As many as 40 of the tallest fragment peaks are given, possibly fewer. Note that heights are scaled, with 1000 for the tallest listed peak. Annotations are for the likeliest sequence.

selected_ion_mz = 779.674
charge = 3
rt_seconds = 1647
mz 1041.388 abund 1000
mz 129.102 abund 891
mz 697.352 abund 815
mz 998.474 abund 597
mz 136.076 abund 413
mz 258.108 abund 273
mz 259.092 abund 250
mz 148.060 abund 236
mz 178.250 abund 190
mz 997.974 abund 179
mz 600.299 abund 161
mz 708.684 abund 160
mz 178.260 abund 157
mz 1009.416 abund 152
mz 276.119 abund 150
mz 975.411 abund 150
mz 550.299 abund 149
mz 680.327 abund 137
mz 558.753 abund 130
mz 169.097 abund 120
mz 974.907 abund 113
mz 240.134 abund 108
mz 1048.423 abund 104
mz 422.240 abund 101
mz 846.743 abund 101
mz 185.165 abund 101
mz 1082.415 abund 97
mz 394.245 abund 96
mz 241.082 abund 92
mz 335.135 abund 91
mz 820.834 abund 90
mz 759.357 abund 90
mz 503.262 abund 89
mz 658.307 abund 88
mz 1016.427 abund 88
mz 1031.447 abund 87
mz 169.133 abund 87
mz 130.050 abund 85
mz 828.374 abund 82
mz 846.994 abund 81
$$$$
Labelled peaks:
| m/z | ion |
|---|---|
| 148.060 | y1+ |
| 558.753 | y8++ |
| 1048.423 | y16++ |
| 130.050 | y1-H2O+ |
| 136.076 | immonium Y |
Putative IDs:
1. LKN(+0.98)M(+15.99)QDMVEDYRNKYEDE (prob. 0.35)
2. LKNM(+15.99)Q(+0.98)DMVEDYRNKYEDE (prob. 0.10)
3. LKNM(+15.99)QDMVEDYRN(+0.98)KYEDE (prob. 0.05)
These differ only in where the modification sits.

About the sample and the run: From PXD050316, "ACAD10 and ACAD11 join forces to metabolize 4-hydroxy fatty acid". Species of origin: Homo sapiens. Sample conditions: material: cell lysate affinity pull-down; extract: anti-HA pull-down. The protein sample was treated with Glu-C for digestion. MS instrument: Orbitrap Fusion Lumos | fragmentation: HCD.